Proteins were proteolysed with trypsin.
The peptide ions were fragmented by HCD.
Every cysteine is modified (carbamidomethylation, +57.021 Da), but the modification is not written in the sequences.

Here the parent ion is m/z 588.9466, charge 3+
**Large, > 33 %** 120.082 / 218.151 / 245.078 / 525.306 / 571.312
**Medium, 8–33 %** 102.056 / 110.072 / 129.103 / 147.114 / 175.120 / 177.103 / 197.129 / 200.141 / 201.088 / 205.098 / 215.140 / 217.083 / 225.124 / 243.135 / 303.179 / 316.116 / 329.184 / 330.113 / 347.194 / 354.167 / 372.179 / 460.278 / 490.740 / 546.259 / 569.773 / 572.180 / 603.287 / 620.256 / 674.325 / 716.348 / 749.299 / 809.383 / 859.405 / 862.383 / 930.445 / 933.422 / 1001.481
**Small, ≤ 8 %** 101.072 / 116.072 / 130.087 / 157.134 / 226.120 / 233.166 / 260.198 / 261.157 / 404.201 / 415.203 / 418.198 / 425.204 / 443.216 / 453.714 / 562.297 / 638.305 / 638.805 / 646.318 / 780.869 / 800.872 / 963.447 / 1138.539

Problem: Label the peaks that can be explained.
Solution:
y1: 175.120
y3: 303.179
y6: 603.287
y7: 674.325
y9: 859.405
y10: 930.445
y11: 1001.481
y12: 1138.539
y12 2+: 569.773
y13 2+: 638.305
y15 2+: 716.348
y16 2+: 780.869
y17 2+: 809.383
b2: 205.098
b8 2+: 418.198
b9 2+: 453.714
b10: 963.447
y17-NH3 2+: 800.872
a2: 177.103
imm Q: 101.072
imm E: 102.056
imm H: 110.072
imm F: 120.082
y13 2+ 13C: 638.805

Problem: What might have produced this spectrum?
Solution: FGQ[Deamidated]GVHHAAGQAGNEAGR
Confidence: 0.99
Alternative assignments: none close

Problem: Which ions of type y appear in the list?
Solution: y1, y3, y6, y7, y9, y10, y11, y12, y13, y15, y16 and y17.